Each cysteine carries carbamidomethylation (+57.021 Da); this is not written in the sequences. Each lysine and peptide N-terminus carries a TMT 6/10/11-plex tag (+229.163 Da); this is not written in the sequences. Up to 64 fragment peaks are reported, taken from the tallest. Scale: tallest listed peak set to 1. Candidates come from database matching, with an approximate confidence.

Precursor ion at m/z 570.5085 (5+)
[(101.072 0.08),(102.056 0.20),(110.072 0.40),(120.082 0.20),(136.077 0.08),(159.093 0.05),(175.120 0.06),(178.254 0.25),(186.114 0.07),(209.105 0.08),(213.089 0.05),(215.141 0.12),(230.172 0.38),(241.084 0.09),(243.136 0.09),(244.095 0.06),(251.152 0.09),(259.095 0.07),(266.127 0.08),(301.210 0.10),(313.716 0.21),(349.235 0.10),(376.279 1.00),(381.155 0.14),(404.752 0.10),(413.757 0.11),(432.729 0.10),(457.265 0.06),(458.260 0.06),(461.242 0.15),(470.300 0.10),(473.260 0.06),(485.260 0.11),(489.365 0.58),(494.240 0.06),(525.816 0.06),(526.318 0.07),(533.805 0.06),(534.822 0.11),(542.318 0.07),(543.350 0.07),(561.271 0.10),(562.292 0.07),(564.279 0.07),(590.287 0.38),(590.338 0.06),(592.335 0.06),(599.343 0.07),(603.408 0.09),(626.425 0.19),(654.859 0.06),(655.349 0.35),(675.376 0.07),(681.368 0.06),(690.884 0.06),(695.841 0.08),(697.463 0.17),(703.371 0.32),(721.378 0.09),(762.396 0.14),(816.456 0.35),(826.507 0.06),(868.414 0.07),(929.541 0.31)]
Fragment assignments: 376.279 y1 +K, 489.365 y2 +L, 626.425 y3 +H, 313.716 y3++, 697.463 y4 +A, 349.235 y4++, 826.507 y5 +E, 413.757 y5++, 470.300 y6++ +L, 534.822 y7++ +E, 599.343 y8++ +E, 301.210 b1 +A, 461.242 b2 +C, 590.287 b3 +E, 703.371 b4 +L, 816.456 b5 +L, 929.541 b6 +I, 533.805 b7++ +H, 655.349 b9++ +QD, 762.396 b11++ +VD, 404.752 y5-H2O++, 525.816 y7-H2O++, 590.338 y8-H2O++, 654.859 y9-NH3++, 562.292 a3, 675.376 a4, 209.105 internal-AH, 215.141 internal-EL-CO, 241.084 internal-EE-H2O, 243.136 internal-EL, 244.095 internal-QD, 251.152 internal-IH, 259.095 internal-EE, 266.127 internal-HQ, 381.155 internal-HQD, 494.240 internal-IHQD, 101.072 immonium Q, 102.056 immonium E, 110.072 immonium H, 230.172 tag ion, 526.318 y7-H2O++ isotope
Likeliest peptide: ACELLIHQDVDQEELEAHLK (very high, 99%)
Mods: only the fixed ones; Chemical formula: C118[13C]8H204N30[15N]2O40S; Theoretical neutral mass: 2847.4842 Da; Precursor error: +7.7 ppm; Explained intensity: 79%; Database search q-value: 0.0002; Species: Desulfitobacterium hafniense; Precursor neutral mass: 2847.506 Da

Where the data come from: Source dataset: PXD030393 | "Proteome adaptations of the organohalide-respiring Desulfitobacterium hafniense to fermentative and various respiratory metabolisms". This one is from Desulfitobacterium hafniense DCB-2. Sample conditions: strain: DCB-2; material: cells; extract: OFF-Gel peptide fraction; fraction: 02. The protease here was trypsin. Peptides were fragmented with HCD and the spectra were recorded on Orbitrap Fusion Lumos.